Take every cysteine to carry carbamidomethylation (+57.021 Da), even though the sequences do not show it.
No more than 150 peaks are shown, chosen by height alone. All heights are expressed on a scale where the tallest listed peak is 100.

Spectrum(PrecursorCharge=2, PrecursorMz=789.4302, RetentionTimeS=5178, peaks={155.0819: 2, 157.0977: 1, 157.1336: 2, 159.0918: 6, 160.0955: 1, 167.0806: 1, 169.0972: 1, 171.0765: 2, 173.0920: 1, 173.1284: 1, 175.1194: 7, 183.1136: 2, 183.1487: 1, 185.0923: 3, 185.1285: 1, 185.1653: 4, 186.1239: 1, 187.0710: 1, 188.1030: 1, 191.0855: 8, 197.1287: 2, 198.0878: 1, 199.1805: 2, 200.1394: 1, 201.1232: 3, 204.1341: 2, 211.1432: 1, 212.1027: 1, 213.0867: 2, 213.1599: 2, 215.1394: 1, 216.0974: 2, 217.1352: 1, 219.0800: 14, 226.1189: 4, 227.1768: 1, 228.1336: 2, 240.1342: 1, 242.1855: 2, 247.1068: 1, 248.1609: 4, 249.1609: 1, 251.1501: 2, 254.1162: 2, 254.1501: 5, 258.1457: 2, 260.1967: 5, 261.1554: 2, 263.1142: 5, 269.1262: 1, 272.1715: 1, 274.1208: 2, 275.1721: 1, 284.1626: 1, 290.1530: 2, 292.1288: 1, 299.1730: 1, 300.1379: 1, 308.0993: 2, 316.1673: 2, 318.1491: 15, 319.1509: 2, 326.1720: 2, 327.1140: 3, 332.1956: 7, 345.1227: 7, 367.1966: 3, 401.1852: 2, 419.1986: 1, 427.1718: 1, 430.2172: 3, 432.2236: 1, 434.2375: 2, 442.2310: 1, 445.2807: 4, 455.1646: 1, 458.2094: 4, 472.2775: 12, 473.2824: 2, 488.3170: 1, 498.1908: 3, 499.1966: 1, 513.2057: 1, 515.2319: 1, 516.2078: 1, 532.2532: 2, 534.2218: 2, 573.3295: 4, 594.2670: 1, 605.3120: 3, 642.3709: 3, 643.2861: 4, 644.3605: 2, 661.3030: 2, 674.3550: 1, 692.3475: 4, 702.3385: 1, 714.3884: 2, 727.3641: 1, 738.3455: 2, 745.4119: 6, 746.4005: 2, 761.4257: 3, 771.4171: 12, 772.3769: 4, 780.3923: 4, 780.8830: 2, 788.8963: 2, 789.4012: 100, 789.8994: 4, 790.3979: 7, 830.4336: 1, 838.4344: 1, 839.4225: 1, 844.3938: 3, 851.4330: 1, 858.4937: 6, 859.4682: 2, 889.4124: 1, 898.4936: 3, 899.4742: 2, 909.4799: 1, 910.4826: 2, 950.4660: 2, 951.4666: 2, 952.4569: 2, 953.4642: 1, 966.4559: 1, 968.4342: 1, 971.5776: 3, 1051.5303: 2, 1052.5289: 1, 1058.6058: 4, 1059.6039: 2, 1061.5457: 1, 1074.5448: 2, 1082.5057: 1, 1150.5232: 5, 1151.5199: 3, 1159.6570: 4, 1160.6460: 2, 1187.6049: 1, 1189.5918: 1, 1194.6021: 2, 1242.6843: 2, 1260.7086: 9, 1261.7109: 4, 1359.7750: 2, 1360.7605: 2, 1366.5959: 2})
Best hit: M[+15.9949]AVTTSLITATPDLK
Confidence: 0.99
Precursor error: +4.8 ppm; Intensity explained: 24%; Residues the ladder does not order: M1-A2, P12-D13, L14-K15
Peak annotations:
mz,ion
318.15,b3
219.08,b2
472.28,y4
1260.71,y12
191.09,a2
858.49,y8
745.41,y7
260.20,y2
254.15,b3-CH4SO
1058.61,y10
1261.71,y12 iso1
573.33,y5
1159.66,y11
971.58,y9
644.36,y6
155.08,b2-CH4SO
401.19,b4-H2O
290.15,a3
242.19,y2-H2O
326.17,int(PDL)
319.15,b3 iso1
1359.78,y13
473.28,y4 iso1
1242.68,y12-H2O
1059.60,y10 iso1
419.20,b4
300.14,b3-H2O

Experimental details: The specimen is from Bombyx mori. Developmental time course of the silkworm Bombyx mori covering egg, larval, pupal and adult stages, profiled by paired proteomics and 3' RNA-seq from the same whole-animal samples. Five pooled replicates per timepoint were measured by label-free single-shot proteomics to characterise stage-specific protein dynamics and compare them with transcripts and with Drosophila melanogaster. Recorded for this sample: material: whole animal; time: egg, freshly laid (white); stage: egg. Proteolysis was carried out with trypsin. Instrument: Orbitrap Exploris 480; fragmentation: HCD.